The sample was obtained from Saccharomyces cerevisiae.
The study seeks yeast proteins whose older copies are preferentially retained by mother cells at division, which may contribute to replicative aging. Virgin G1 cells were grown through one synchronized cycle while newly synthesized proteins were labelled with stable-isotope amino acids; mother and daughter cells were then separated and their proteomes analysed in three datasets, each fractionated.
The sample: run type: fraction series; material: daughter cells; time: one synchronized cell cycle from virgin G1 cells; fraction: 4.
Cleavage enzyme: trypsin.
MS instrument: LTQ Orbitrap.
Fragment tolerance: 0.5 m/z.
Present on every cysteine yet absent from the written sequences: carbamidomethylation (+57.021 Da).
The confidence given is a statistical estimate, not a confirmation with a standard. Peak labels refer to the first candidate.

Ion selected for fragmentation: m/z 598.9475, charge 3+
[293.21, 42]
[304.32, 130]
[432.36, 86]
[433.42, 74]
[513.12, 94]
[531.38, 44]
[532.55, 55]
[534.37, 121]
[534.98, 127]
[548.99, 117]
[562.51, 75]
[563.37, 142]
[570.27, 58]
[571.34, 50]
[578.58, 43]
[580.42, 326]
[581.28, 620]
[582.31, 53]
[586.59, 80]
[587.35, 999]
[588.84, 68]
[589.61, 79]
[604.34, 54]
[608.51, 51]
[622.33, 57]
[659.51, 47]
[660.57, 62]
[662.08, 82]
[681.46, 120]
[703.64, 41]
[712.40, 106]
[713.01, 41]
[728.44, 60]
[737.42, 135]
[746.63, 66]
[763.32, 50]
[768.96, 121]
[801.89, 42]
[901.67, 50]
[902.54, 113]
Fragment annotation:
ion	m/z
y2+	304.32
y4+	534.37
y5+	681.46
y9++	604.34
y10++	662.08
y11++	712.40
y12++	768.96
y12+++	513.12
b7++	432.36
b12++	746.63
b5-H2O+	570.27
b9-H2O++	548.99
b12-H2O++	737.42
Top candidate: EEITDKFNHFTEER, confident, 99%
Formula: C78H115N21O28
Precursor mass error: -0.8 ppm
Explained intensity: 27%
Bonds covered: 8 of 13
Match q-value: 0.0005
Taxon: Saccharomyces cerevisiae
Observed mass: 1793.821 Da